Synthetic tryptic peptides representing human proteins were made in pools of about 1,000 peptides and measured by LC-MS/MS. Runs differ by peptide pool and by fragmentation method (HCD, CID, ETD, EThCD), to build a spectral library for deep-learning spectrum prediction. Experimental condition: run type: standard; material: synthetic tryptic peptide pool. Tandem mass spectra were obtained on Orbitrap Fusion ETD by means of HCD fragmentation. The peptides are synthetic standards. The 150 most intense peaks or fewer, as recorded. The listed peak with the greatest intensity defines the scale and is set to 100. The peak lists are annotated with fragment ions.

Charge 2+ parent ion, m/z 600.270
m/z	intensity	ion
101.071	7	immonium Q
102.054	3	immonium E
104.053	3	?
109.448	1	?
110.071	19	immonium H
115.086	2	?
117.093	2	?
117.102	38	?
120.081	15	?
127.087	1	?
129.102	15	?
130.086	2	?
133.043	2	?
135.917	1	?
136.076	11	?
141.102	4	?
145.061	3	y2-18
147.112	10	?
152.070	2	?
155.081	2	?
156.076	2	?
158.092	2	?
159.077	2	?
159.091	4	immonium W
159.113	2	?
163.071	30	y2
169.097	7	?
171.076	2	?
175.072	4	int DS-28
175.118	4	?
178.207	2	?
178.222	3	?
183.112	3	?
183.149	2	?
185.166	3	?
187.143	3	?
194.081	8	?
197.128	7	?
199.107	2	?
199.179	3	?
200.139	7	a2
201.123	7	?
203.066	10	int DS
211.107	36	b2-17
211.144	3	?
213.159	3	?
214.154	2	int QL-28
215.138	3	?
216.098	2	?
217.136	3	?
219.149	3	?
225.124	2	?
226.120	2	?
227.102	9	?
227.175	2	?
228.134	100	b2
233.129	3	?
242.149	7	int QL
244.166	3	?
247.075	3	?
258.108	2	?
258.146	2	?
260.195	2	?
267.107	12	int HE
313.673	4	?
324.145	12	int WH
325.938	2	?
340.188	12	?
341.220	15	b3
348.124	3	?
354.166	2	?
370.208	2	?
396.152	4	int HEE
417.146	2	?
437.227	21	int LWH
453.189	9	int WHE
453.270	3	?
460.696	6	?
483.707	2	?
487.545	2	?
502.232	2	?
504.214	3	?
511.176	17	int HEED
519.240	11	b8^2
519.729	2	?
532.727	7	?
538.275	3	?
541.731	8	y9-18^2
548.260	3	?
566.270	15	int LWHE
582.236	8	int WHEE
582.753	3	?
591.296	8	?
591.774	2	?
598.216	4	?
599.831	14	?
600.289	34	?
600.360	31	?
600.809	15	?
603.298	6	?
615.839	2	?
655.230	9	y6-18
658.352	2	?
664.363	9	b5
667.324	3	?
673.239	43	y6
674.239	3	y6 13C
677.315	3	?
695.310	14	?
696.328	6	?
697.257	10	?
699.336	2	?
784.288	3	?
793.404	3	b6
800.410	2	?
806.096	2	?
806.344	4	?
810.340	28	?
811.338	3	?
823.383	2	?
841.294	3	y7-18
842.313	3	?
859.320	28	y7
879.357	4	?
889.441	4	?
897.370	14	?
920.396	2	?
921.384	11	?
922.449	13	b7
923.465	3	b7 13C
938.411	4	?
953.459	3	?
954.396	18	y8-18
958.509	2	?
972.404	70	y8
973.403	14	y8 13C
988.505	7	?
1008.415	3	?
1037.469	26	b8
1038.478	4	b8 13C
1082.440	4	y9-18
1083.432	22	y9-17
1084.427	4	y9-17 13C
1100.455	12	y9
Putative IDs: {"VQLWHEEDSG": 0.99}
Calculated mass: 1198.5255 Da
Bonds covered: 8 of 9
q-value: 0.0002